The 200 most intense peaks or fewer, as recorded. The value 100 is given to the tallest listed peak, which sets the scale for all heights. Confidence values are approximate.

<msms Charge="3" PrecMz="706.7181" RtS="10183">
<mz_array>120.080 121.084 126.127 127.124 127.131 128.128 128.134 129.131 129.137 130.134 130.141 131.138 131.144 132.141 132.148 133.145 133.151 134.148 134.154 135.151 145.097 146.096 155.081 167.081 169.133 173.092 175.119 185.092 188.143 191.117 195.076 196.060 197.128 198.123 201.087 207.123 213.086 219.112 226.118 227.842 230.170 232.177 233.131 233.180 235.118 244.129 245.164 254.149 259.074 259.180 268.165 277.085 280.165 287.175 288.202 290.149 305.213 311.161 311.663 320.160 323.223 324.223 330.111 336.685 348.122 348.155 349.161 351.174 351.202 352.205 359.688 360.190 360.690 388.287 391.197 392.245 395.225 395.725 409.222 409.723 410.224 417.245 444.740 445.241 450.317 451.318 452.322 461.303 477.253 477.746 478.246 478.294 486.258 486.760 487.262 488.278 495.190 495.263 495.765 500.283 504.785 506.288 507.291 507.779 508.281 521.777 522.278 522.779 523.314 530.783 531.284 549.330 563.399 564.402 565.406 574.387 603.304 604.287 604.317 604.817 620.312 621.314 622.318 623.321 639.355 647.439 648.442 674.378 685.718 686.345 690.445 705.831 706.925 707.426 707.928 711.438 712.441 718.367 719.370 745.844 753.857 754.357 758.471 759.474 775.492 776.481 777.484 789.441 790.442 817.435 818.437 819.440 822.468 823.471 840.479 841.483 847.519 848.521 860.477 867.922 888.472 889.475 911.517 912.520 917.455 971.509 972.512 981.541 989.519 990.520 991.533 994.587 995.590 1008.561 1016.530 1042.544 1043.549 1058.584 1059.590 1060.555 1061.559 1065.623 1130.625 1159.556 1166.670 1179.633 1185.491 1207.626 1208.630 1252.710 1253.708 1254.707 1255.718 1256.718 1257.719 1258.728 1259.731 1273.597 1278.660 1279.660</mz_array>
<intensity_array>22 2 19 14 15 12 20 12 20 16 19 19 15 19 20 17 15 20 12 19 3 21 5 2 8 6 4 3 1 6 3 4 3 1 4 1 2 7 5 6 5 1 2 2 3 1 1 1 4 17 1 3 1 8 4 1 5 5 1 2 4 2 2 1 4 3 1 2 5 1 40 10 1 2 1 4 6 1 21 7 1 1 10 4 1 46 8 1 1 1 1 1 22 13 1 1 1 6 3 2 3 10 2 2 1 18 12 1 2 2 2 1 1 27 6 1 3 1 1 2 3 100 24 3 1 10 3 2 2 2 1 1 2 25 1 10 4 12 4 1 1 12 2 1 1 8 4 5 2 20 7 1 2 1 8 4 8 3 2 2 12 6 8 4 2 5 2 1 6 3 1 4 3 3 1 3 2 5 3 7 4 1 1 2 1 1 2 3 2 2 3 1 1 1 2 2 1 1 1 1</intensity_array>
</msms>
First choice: [TMTpro]-SNDPVATAFAEM[Oxidation]LK[TMTpro] - 99%
Calculated monoisotopic mass: 2117.1324 Da
Mass error: +0.0 ppm
Protein: Tropomodulin-3 (TMOD3, Q9NYL9)
Location: 239-252
Protein's organism: Homo sapiens
Precursor neutral mass: 2117.132 Da
Residues the ladder does not order: none
Assigned peaks:
120.080,imm(F)
121.084,imm(F) iso1
126.127,tag reporter
127.124,tag reporter
127.131,tag reporter
128.128,tag reporter
128.134,tag reporter
129.131,tag reporter
129.137,tag reporter
130.134,tag reporter
130.141,tag reporter
131.138,tag reporter
131.144,tag reporter
132.141,tag reporter
132.148,tag reporter
133.145,tag reporter
133.151,tag reporter
134.148,tag reporter
134.154,tag reporter
135.151,tag reporter
145.097,int(AT-28)
155.081,int(AT-18)
169.133,int(PV-28)
173.092,int(AT)
185.092,int(DP-28)
191.117,int(AF-28)
197.128,int(PV)
201.087,int(AE)
213.086,int(DP)
219.112,int(AF)
226.118,int(ATA-18)
244.129,int(ATA)
259.074,int(EM[Oxidation]-18)
268.165,int(PVA)
277.085,int(EM[Oxidation])
290.149,int(AFA)
305.213,tag ion
320.160,int(TAF)
330.111,int(AEM[Oxidation]-18)
348.122,int(AEM[Oxidation])
348.155,int(FAE)
349.161,int(FAE) iso1
391.197,int(ATAF)
392.245,b(1)
451.318,y(1)
452.322,y(1) iso1
478.294,a(2)
488.278,b(2)-18
495.190,int(FAEM[Oxidation])
506.288,b(2)
507.291,b(2) iso1
564.402,y(2)
565.406,y(2) iso1
603.304,b(3)-18
604.287,b(3)-17
621.314,b(3)
622.318,b(3) iso1
623.321,b(3) iso2
647.439,y(3)-64
648.442,y(3)-64 iso1
711.438,y(3)
712.441,y(3) iso1
718.367,b(4)
719.370,b(4) iso1
776.481,y(4)-64
777.484,y(4)-64 iso1
789.441,a(5)
790.442,a(5) iso1
817.435,b(5)
818.437,b(5) iso1
819.440,b(5) iso2
822.468,y(4)-18
823.471,y(4)-18 iso1
840.479,y(4)
841.483,y(4) iso1
847.519,y(5)-64
848.521,y(5)-64 iso1
860.477,a(6)
888.472,b(6)
889.475,b(6) iso1
911.517,y(5)
912.520,y(5) iso1
971.509,b(7)-18
972.512,b(7)-18 iso1
989.519,b(7)
990.520,b(7) iso1
991.533,b(7) iso2
994.587,y(6)-64
995.590,y(6)-64 iso1
1042.544,b(8)-18
1043.549,b(8)-18 iso1
1058.584,y(6)
1059.590,y(6) iso1
1060.555,b(8)
1061.559,b(8) iso1
1065.623,y(7)-64
1166.670,y(8)-64
1179.633,a(9)
1207.626,b(9)
1208.630,b(9) iso1
1278.660,b(10)
1279.660,b(10) iso1

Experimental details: The sample was taken from Homo sapiens. Experimental condition: method: TMTpro 18-plex, Orbitrap HCD MS2. Digestion enzyme: trypsin. Fragmentation type: HCD.